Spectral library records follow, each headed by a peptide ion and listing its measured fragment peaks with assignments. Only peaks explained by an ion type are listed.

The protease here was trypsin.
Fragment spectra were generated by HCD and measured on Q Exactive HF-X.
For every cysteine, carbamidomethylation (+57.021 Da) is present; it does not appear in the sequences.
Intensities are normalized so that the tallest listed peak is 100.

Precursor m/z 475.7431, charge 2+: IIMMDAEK
(102.057,2.5) = imm. E
(104.055,40.3) = imm. M
(129.104,17.4) = y1-H2O
(130.088,12.5) = y1-NH3
(147.115,21.9) = y1
(187.074,2.2) = internal DA
(199.183,96.9) = a2
(201.090,2.1) = internal AE
(217.140,3.2) = internal IM-CO
(227.178,24.2) = b2
(235.096,4.1) = internal MM-CO
(245.136,2.3) = internal IM
(258.149,6.0) = y2-H2O
(263.091,3.9) = internal MM
(276.160,7.8) = y2
(316.120,4.8) = internal DAE
(318.117,4.2) = internal MDA
(347.197,15.1) = y3
(378.119,10.3) = internal MMD
(447.160,7.3) = internal MDAE
(449.158,5.9) = internal MMDA
(462.225,15.7) = y4
(593.266,19.5) = y5
(706.302,2.2) = y6-H2O
(724.310,100.0) = y6
(837.395,24.0) = y7
Conf.: secure

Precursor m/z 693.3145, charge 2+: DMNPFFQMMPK
(101.073,18.9) = imm. Q
(104.054,13.3) = imm. M
(120.082,29.9) = imm. F
(129.104,26.9) = y1-H2O
(130.088,12.6) = y1-NH3
(147.115,44.2) = y1
(219.083,100.0) = a2
(226.158,9.3) = y2-H2O
(244.169,62.1) = y2
(247.078,56.1) = b2
(361.122,14.8) = b3
(407.180,7.7) = internal FQM
(506.251,16.8) = y4
(513.256,40.1) = y8(2+)
(520.260,13.9) = internal PFFQ
(634.314,17.6) = y5
(651.304,18.5) = internal PFFQM
(781.384,36.0) = y6
(928.452,22.7) = y7
(1025.508,86.8) = y8
(1139.549,13.2) = y9
Conf.: secure

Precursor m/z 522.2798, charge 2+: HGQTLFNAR
(101.072,4.3) = imm. Q
(110.073,100.0) = imm. H
(120.083,7.4) = imm. F
(158.094,5.9) = y1-NH3
(167.095,5.7) = a2
(175.121,44.5) = y1
(195.090,40.4) = b2
(305.138,10.4) = b3-H2O
(323.150,4.4) = b3
(507.273,6.0) = y4
(513.269,30.2) = precursor-H2O(2+)
(620.360,5.7) = y5
(721.412,21.8) = y6
(849.470,20.5) = y7
(889.472,4.6) = y8-NH3
(906.491,64.4) = y8
Conf.: secure

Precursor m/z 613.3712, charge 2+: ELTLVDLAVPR
(102.057,4.0) = a1
(169.136,2.1) = internal VP-CO
(175.121,6.5) = y1
(185.167,3.8) = internal LV-CO
(197.131,12.7) = internal VP
(213.163,2.1) = internal LV
(215.104,1.1) = internal VD
(215.142,71.8) = a2
(225.126,11.5) = b2-H2O
(229.121,2.3) = internal DL
(243.137,23.7) = b2
(254.163,1.2) = y2-H2O
(255.148,10.1) = y2-NH3
(272.175,40.4) = y2
(296.201,1.6) = internal TLV-H2O
(300.159,4.3) = internal DLA
(314.213,2.3) = internal TLV
(326.175,41.6) = b3-H2O
(328.189,3.5) = internal LVD
(344.186,20.3) = b3
(354.219,1.3) = y3-NH3
(371.245,21.1) = y3
(399.230,3.2) = internal VDLA
(429.278,2.1) = a4
(439.261,21.8) = b4-H2O
(442.283,28.9) = y4
(457.271,4.6) = b4
(483.299,1.2) = y9-H2O(2+)
(538.331,5.9) = b5-H2O
(555.369,44.3) = y5
(653.363,4.6) = b6-H2O
(670.397,100.0) = y6
(766.442,1.3) = b7-H2O
(769.467,76.2) = y7
(882.552,31.8) = y8
(983.601,46.0) = y9
Conf.: secure

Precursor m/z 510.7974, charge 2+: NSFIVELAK
(102.057,19.0) = imm. E
(120.083,47.7) = imm. F
(129.104,81.6) = y1-H2O
(130.088,71.3) = y1-NH3
(147.115,100.0) = y1
(174.090,33.0) = a2
(201.127,15.8) = y2-NH3
(202.085,23.7) = b2
(218.153,18.8) = y2
(314.213,7.5) = y3-NH3
(331.145,8.9) = b3-H2O
(331.238,16.1) = y3
(349.154,20.3) = b3
(460.280,16.4) = y4
(559.355,44.1) = y5
(672.439,56.9) = y6
(819.508,27.1) = y7
(906.540,11.8) = y8
Conf.: secure